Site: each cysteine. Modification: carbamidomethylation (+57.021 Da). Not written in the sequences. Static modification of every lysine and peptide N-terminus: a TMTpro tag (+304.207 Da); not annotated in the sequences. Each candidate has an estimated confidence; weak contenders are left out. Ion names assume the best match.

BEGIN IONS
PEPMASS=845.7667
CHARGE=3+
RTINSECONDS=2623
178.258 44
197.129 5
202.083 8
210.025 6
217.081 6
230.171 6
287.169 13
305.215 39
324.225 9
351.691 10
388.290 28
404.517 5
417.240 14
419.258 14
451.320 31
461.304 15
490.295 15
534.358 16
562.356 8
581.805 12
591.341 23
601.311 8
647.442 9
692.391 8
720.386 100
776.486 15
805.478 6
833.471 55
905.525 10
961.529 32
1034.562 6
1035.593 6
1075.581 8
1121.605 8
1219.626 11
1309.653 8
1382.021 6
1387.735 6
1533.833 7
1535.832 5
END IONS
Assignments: {"y1": 451.320, "b1": 419.258, "b2": 490.295, "b3": 591.341, "b4": 720.386, "b5": 833.471, "b6": 961.529, "b7": 1075.581, "b9": 1219.626, "y2-CH4SO": 534.358, "y3-CH4SO": 647.442, "y4-CH4SO": 776.486, "y5-CH4SO": 905.525, "y7-CH4SO": 1121.605, "a4": 692.391, "a5": 805.478, "int. NS": 202.083, "int. SE": 217.081, "cleaved tag": 305.215}
Call: NATELQNSGMSEEELM(ox)K (confidence 0.55); or NATELQNSGM(ox)SEEELMK (confidence 0.30)
The site of the modification is ambiguous.
Protein: Peroxisomal biogenesis factor 19 (Pex19, Q8VCI5)
Position in protein: 139-155
Taxon: Mus musculus

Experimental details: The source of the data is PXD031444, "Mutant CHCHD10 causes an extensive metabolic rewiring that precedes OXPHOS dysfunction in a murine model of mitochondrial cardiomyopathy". Sample from Mus musculus. The sample: material: heart. Proteins were digested with trypsin. Fragmentation was carried out by HCD, with Orbitrap Fusion Lumos as the instrument.